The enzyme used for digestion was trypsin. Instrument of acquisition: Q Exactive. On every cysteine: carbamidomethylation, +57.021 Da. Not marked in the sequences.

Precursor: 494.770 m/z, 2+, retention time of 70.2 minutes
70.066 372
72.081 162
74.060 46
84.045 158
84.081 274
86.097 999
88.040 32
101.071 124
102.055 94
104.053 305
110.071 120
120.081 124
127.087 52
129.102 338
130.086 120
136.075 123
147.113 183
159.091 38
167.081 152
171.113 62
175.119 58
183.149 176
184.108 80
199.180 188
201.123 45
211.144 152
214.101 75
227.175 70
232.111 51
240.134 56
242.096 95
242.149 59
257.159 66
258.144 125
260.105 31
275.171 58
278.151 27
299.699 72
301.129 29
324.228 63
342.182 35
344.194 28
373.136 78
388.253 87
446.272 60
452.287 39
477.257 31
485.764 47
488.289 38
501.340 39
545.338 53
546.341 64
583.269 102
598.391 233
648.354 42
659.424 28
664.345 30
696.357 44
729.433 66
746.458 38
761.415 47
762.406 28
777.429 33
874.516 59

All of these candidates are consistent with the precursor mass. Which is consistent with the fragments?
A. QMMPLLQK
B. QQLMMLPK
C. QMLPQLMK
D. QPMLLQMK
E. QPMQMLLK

A, peptide QMMPLLQK.

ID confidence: very high, 99%
Explained peaks: 70.066: immonium P, 84.045: immonium Q-NH3, 84.081: immonium K-NH3, 86.097: immonium L/I, 101.071: a1, 104.053: immonium M, 129.102: y1-H2O, 130.086: y1-NH3, 147.113: y1, 183.149: internal PL-CO, 199.180: internal LL-CO, 211.144: internal PL, 227.175: internal LL, 232.111: a2, 242.096: b2-H2O, 242.149: internal LQ, 257.159: y2-H2O, 258.144: y2-NH3, 260.105: b2, 275.171: y2, 299.699: y5++, 324.228: internal PLL, 342.182: internal MPL, 373.136: b3-H2O, 388.253: y3, 452.287: internal PLLQ, 485.764: precursor-H2O++, 501.340: y4, 583.269: b5-H2O, 598.391: y5, 696.357: b6-H2O, 729.433: y6